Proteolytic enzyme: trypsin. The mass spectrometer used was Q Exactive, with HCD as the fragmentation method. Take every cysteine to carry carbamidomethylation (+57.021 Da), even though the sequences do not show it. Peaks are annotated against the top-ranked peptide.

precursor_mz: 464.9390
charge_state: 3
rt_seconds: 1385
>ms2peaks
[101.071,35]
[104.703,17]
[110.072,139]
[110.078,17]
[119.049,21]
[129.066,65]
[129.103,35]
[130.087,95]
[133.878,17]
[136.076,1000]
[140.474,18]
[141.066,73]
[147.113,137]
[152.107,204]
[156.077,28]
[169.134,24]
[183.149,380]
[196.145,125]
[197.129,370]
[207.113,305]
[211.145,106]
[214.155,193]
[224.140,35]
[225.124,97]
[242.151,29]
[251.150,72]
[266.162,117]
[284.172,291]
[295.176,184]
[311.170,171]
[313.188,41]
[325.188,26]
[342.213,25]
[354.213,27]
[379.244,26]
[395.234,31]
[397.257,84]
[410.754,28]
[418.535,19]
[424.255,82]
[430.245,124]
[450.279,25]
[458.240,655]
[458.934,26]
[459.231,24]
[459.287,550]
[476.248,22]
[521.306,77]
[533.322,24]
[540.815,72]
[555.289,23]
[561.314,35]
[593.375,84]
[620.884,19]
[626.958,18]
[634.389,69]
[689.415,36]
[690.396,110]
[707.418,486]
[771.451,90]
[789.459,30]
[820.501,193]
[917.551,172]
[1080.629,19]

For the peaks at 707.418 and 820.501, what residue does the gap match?
A residue mass of 113.084, that of leucine or isoleucine (L/I), matches the observed gap of 113.083.

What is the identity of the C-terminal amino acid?
K (lysine).

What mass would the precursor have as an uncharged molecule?
Result 1391.795 Da; calc: (m/z − 1.00728) × 3.

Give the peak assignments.
y_1 +K: 147.113
y_2 +H: 284.172
y_3 +L: 397.257
y_4 +K[Crotonyl]: 593.375
y_5 +N: 707.418
y_5++: 354.213
y_6 +I: 820.501
y_6++: 410.754
y_7 +P: 917.551
y_7++: 459.287
y_8 +Y: 1080.629
y_8++: 540.815
b_2 +QL: 242.151
b_3 +A: 313.188
b_4 +Y: 476.248
y_1-H2O: 129.103
y_1-NH3: 130.087
y_2-H2O: 266.162
y_3-H2O: 379.244
y_5-NH3: 690.396
b_2-H2O: 224.140
b_2-NH3: 225.124
b_3-H2O: 295.176
b_4-H2O: 458.240
b_4-NH3: 459.231
b_5-H2O: 555.289
a_1: 101.071
a_2: 214.155
p-H2O+++: 458.934
int. PI-CO: 183.149
int. PI: 211.145
int. LH: 251.150
int. NK[Crotonyl]: 311.170
int. PIN: 325.188
int. INK[Crotonyl]: 424.255
int. PINK[Crotonyl]: 521.306
int. NK[Crotonyl]LH: 561.314
int. PINK[Crotonyl]L: 634.389
int. PINK[Crotonyl]LH: 771.451
H immonium: 110.072
Y immonium: 136.076

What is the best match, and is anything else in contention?
1. QLAYPINK[Crotonyl]LHK (0.99)

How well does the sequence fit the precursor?
Theoretical m/z = 464.9381, thus error = +1.9 ppm.

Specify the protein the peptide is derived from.
Small ribosomal subunit protein bS6 (rpsF, P0A4D1), residues 46 to 56.

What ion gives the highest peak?
That peak, m/z 136.076, is Y immonium: the immonium ion of tyrosine.